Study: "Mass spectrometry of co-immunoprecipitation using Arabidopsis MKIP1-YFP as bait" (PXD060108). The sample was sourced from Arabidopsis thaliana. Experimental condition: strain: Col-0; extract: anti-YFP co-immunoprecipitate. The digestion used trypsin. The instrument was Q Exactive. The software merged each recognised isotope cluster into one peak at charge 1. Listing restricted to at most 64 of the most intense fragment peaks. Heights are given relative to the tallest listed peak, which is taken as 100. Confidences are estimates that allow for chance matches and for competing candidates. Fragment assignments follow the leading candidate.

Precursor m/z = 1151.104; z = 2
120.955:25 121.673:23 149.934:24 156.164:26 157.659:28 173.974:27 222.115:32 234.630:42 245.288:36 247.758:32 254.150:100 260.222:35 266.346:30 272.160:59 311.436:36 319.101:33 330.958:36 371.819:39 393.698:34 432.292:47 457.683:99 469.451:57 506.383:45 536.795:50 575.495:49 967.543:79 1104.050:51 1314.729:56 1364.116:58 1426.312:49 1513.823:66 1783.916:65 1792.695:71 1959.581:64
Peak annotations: 967.54 y8, 1314.73 y11, 1513.82 y13, 272.16 b3, 1783.92 y17-H2O, 254.15 b3-H2O
Match: GTILDSGGSQASFLLQTYTLTK
Estimated probability: 60%
Other possibilities: nothing close
Measured neutral mass: 2300.193 Da